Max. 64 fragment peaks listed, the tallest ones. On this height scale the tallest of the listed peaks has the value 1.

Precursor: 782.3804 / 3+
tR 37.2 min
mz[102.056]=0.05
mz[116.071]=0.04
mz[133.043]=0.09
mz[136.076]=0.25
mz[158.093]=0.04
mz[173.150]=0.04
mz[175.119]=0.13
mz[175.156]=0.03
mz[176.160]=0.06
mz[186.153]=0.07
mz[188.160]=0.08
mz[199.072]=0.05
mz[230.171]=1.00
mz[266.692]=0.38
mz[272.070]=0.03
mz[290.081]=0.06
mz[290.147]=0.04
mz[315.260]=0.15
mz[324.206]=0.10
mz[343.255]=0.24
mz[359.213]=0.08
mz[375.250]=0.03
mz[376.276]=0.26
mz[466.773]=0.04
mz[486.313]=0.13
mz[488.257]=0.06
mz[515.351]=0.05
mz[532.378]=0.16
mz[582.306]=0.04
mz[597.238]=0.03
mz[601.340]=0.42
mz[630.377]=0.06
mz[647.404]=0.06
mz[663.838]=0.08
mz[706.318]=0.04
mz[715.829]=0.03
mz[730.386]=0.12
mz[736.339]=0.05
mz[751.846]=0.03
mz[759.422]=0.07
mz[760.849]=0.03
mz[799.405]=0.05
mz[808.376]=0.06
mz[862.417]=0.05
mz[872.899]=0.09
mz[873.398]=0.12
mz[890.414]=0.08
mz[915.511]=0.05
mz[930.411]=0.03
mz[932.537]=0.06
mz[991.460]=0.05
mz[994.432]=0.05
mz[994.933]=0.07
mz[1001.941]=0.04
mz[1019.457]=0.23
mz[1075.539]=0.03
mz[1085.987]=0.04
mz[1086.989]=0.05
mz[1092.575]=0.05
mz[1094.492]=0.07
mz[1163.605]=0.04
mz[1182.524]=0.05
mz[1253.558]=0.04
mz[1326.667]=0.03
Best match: (tmt)-LE(me)DEC(cam)EYAC(cam)GVEDRK(tmt) - 0.90
Error: +4.8 ppm; Bond coverage: 12 of 14; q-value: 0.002; Protein: Titin (Ttn, A2ASS6); Species: Mus musculus
Fragment annotation:
| m/z | ion |
|---|---|
| 102.056 | Imm-E |
| 133.043 | Imm-C(cam) |
| 136.076 | Imm-Y |
| 230.171 | intact tag |
| 266.692 | y2 2+ |
| 272.070 | internal EC(cam)-H2O |
| 290.081 | internal EC(cam) |
| 315.260 | a1 |
| 324.206 | y3 2+ |
| 343.255 | b1 |
| 376.276 | y1 |
| 466.773 | y6 2+ |
| 486.313 | b2 |
| 515.351 | y2-NH3 |
| 532.378 | y2 |
| 582.306 | y8 2+ |
| 601.340 | b3 |
| 630.377 | y3-NH3 |
| 647.404 | y3 |
| 663.838 | y9 2+ |
| 730.386 | b4 |
| 759.422 | y4-NH3 |
| 808.376 | y11 2+ |
| 862.417 | a5 |
| 872.899 | y12 2+ |
| 873.398 | y12 2+ isotope |
| 890.414 | b5 |
| 915.511 | y6-NH3 |
| 930.411 | y13 2+ |
| 932.537 | y6 |
| 991.460 | a6 |
| 1001.941 | y14 2+ |
| 1019.457 | b6 |
| 1075.539 | y7-NH3 |
| 1092.575 | y7 |
| 1163.605 | y8 |
| 1182.524 | b7 |
| 1253.558 | b8 |
| 1326.667 | y9 |

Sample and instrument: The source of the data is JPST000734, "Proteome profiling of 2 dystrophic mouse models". This sample is of Mus musculus origin. The sample: strain: C57BL/6 background; material: tibialis anterior muscle; health: mixed: healthy and Duchenne muscular dystrophy models; multiplexed genotypes: wild type, mdx, mdx52 (3 mice each); fraction: IEF fraction 29. Cleaved with trypsin. Mass spectrometer: Q Exactive. Fragmentation method: HCD.